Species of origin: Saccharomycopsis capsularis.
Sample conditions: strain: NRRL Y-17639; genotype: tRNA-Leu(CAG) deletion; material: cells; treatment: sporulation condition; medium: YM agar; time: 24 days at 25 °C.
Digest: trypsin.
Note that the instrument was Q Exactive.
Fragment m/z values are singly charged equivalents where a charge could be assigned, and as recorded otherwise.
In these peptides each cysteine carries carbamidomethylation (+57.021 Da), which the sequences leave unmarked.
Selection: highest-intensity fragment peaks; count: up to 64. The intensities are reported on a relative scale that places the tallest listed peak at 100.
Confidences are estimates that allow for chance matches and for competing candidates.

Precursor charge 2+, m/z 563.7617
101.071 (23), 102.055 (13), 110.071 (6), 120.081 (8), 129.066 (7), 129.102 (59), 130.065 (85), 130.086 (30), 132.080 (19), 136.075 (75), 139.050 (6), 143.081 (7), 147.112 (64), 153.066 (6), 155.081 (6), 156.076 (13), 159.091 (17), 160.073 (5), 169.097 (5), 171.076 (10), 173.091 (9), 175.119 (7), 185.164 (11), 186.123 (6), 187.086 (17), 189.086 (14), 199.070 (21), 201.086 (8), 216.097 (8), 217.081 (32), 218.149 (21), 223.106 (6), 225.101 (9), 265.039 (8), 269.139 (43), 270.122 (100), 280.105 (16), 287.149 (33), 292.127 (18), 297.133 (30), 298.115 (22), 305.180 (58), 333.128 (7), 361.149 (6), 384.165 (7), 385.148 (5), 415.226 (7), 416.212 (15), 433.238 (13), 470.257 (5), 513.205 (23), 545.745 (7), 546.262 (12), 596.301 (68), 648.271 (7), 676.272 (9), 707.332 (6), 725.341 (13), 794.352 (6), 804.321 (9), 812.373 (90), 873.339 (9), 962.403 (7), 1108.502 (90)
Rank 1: QWSEYQASK [confident]
Modifications: none
Error: -0.2 ppm
Share of listed intensity explained: 56%
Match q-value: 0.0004
Protein: Ferrochelatase (DASC09_062570, A0AAV5QVP3)
Location: 99-107
Order taken from the database: Q1-W2, A7-S8
Assigned peaks: [(101.07, "a1"), (102.06, "Imm-E"), (129.10, "y1-H2O"), (130.09, "y1-NH3"), (136.08, "Imm-Y"), (147.11, "y1"), (159.09, "Imm-W"), (189.09, "internal SE-CO"), (199.07, "internal SE-H2O"), (217.08, "internal SE"), (287.15, "a2"), (292.13, "internal YQ"), (297.13, "b2-H2O"), (298.12, "b2-NH3"), (305.18, "y3"), (384.17, "b3-H2O"), (385.15, "b3-NH3"), (415.23, "y4-H2O"), (416.21, "y4-NH3"), (433.24, "y4"), (513.21, "b4-H2O"), (596.30, "y5"), (676.27, "b5-H2O"), (707.33, "y6-H2O"), (725.34, "y6"), (804.32, "b6-H2O"), (812.37, "y7"), (962.40, "b8-H2O")]